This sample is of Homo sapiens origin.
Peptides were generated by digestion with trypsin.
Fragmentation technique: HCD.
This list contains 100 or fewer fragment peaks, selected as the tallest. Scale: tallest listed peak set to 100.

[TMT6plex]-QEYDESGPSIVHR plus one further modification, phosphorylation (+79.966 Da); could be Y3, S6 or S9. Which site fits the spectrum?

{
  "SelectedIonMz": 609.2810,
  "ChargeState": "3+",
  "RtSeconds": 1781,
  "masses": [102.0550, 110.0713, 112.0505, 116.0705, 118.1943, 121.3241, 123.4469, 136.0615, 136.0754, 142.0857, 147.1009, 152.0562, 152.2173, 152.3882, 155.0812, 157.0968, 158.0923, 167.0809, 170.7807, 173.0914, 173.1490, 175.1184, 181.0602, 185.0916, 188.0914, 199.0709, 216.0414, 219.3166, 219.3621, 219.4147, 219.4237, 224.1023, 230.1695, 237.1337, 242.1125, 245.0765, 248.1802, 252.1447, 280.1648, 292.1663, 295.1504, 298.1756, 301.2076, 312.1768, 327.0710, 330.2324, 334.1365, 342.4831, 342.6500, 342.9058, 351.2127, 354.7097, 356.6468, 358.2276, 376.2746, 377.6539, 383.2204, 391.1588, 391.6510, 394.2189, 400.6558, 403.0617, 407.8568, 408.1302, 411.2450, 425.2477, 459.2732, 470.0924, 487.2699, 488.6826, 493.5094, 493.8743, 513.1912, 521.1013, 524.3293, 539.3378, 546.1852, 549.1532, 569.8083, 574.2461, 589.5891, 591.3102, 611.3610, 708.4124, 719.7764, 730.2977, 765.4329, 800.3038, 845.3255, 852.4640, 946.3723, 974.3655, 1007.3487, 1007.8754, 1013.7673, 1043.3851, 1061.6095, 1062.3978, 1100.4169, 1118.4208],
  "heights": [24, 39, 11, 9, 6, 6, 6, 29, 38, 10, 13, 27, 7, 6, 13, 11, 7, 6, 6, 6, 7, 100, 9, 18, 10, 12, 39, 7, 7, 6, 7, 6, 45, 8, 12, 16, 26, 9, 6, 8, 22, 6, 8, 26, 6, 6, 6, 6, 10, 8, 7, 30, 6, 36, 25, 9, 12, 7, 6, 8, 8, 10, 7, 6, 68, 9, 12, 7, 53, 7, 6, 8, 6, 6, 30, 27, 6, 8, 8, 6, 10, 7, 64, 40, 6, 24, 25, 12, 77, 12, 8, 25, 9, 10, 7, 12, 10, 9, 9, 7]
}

b3+ at 730.2977, b4+ at 845.3255 and b5+ at 974.3655: consistent with Y3, not with S6. The fragment evidence, y5+ at 611.3610, y6+ at 708.4124 and b4+ at 845.3255, agrees with Y3 but not with S9. Answer: Y3 ([TMT6plex]-QEY[Phospho]DESGPSIVHR).

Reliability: 0.99
Labelled peaks:
102.0550 Imm-E
110.0713 Imm-H
136.0754 Imm-Y
155.0812 int. GP
157.0968 int. PS-CO
158.0923 y1-NH3+
167.0809 int. PS-H2O
175.1184 y1+
185.0916 int. PS
216.0414 Imm-Y(ph)
224.1023 int. SGP-H2O
230.1695 tag ion
237.1337 int. VH
242.1125 int. SGP
245.0765 int. DE
280.1648 int. PSI-H2O
295.1504 y2-NH3+
298.1756 int. PSI
312.1768 y2+
330.2324 a1+
354.7097 y6++
358.2276 b1+
383.2204 y7++
394.2189 y3-NH3+
411.2450 y3+
459.2732 a2+
487.2699 b2+
524.3293 y4+
611.3610 y5+
708.4124 y6+
730.2977 b3+
765.4329 y7+
845.3255 b4+
852.4640 y8+
946.3723 a5+
974.3655 b5+
1043.3851 b6-H2O+
1100.4169 b7-H2O+
1118.4208 b7+